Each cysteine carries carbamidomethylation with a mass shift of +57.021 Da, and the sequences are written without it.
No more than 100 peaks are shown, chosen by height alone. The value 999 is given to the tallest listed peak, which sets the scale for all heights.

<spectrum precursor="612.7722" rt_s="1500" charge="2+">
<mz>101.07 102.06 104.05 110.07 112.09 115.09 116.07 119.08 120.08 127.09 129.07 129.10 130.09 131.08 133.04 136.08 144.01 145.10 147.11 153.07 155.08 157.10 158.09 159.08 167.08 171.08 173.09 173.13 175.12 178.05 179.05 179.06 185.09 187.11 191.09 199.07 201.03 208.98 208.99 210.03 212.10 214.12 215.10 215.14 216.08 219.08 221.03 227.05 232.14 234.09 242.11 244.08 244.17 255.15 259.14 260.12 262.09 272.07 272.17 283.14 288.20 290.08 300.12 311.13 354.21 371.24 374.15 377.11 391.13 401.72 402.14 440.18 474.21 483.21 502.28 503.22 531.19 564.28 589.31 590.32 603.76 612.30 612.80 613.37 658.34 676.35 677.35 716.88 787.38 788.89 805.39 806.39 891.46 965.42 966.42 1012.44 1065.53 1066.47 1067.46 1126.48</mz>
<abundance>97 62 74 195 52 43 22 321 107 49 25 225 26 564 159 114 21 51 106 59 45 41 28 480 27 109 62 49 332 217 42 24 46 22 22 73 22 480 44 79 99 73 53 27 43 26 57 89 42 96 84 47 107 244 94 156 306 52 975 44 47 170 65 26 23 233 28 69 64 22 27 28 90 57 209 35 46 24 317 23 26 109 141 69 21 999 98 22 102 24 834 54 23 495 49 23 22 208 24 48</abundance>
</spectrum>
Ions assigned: 102.06 [immonium E] | 104.05 [immonium M] | 112.09 [immonium R-NH3] | 131.08 [a2] | 133.04 [immonium C(cam)] | 145.10 [int AT-CO] | 155.08 [int AT-H2O] | 158.09 [y1-NH3] | 159.08 [b2] | 173.09 [int AT] | 175.12 [y1] | 191.09 [int SM-CO] | 219.08 [int SM] | 234.09 [int TC-CO] | 242.11 [b3-H2O] | 244.08 [int TC-H2O] | 255.15 [y2-NH3] | 260.12 [b3] | 262.09 [int TC] | 272.07 [int CE-H2O] | 272.17 [y2] | 290.08 [int CE] | 354.21 [y3-NH3] | 371.24 [y3] | 377.11 [int CES] | 391.13 [int TCE] | 402.14 [b4-H2O] | 474.21 [y8-H2O 2+] | 483.21 [y8 2+] | 502.28 [y4] | 531.19 [b5-H2O] | 589.31 [y5] | 590.32 [y5 iso1] | 603.76 [parent-H2O 2+] | 658.34 [y6-H2O] | 676.35 [y6] | 677.35 [y6 iso1] | 787.38 [y7-H2O] | 805.39 [y7] | 806.39 [y7 iso1] | 965.42 [y8] | 966.42 [y8 iso1] | 1066.47 [y9]
What it could be:
1. SATCESSMVPR (confident, 99%)
Modifications: only the fixed ones
Elemental formula: C47H81N15O19S2
Theoretical neutral mass: 1223.5275 Da
Precursor mass error: +1.9 ppm
Order not fixed by the main ion series: S1-A2

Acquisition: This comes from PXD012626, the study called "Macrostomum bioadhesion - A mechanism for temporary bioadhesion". This one is from Macrostomum lignano. Digestion: trypsin. Instrument: Q Exactive (fragmentation by HCD).